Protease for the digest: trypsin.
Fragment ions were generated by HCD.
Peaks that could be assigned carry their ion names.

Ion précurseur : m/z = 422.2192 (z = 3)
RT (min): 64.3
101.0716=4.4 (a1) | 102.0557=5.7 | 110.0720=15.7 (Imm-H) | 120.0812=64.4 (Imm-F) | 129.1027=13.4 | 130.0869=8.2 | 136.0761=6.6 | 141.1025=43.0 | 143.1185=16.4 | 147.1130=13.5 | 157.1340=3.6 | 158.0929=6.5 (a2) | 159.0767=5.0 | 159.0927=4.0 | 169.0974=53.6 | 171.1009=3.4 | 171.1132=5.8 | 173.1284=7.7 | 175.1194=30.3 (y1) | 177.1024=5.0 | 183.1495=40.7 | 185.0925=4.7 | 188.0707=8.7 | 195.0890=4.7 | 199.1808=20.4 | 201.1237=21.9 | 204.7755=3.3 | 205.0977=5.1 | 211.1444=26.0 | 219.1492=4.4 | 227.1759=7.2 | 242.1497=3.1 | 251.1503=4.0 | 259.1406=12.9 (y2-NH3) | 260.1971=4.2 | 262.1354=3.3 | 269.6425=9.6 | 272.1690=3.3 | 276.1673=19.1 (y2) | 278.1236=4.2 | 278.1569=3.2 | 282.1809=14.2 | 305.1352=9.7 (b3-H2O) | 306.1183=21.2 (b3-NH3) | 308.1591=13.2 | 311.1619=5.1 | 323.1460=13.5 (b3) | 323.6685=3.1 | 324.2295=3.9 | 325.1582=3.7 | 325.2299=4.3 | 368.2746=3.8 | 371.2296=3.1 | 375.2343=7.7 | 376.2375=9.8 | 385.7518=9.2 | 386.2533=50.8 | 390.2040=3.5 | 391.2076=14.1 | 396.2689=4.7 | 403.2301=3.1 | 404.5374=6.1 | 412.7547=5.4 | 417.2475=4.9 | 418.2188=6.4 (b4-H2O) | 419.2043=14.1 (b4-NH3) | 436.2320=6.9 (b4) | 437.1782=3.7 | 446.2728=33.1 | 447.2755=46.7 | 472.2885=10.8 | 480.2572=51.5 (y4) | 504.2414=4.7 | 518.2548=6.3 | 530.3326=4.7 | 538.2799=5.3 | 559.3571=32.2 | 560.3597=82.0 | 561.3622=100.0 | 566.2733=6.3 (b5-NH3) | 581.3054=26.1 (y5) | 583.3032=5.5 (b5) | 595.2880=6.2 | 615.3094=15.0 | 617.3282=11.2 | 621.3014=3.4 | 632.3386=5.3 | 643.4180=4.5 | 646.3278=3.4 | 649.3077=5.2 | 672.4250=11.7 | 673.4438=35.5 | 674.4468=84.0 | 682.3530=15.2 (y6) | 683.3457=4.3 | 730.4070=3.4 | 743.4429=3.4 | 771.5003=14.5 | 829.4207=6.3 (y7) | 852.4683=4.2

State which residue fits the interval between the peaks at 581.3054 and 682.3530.
With a residue mass of 101.0477, threonine (T) matches the gap of 101.0476.

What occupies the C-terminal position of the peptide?
Arginine, written R.

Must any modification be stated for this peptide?
Negative.

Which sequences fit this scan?
QGHIFTTGFTR [0.99]
Probable second peptide in the scan: APIIAVTR (2+, m/z 420.77): b2 169.0974, b3 282.1809, y3 375.2343, y4 446.2728, y5 559.3571